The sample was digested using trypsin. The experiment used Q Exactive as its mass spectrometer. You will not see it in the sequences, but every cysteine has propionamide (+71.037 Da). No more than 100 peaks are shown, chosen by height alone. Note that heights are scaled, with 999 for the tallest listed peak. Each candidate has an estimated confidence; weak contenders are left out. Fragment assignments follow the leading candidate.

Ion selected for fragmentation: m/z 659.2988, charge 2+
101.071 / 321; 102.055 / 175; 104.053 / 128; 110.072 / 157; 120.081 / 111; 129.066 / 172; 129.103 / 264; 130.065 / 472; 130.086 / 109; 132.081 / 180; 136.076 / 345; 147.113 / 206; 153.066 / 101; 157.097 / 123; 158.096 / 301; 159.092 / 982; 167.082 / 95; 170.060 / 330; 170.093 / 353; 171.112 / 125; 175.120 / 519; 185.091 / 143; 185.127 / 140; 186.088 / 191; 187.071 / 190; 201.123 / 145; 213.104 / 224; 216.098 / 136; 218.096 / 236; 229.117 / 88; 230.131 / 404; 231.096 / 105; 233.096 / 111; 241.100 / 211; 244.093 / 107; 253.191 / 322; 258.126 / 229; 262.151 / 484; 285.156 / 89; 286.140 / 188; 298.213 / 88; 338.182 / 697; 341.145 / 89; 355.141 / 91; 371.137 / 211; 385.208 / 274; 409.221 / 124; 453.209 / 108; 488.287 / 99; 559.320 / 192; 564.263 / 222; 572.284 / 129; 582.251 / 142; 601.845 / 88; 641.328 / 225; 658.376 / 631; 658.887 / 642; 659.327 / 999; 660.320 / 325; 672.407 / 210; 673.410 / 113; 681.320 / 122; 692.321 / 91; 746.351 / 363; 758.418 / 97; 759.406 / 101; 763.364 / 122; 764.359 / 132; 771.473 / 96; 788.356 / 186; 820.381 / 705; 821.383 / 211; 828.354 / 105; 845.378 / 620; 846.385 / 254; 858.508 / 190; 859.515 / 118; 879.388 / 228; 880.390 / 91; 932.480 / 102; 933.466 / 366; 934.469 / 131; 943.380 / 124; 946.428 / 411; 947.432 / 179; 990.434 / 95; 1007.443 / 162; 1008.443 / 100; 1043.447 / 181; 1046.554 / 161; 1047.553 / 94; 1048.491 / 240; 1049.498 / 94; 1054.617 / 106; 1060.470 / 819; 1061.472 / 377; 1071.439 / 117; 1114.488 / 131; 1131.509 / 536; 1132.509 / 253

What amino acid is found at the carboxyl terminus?
The residue is arginine (R).

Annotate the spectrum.
102.055 [Imm-E], 136.076 [Imm-Y], 159.092 [Imm-W], 175.120 [y1], 230.131 [a2], 258.126 [b2], 355.141 [b3-NH3], 409.221 [y3], 572.284 [y4], 788.356 [y6], 828.354 [y7-NH3], 845.378 [y7], 846.385 [y7 M+1], 946.428 [y8], 947.432 [y8 M+1], 1043.447 [y9-NH3], 1060.470 [y9], 1061.472 [y9 M+1], 1114.488 [y10-NH3], 1131.509 [y10], 1132.509 [y10 M+1]

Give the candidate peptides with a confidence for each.
WANTGESYYAR
ID confidence: 99%
Could also be: n/a
Another precursor seems to contribute: NMQDM[+15.9949]VEDYR, charge 2, m/z 658.77; its peaks: 338.182 [y2], 453.209 [y3], 582.251 [y4], 681.320 [y5], 943.380 [y7], 1071.439 [y8]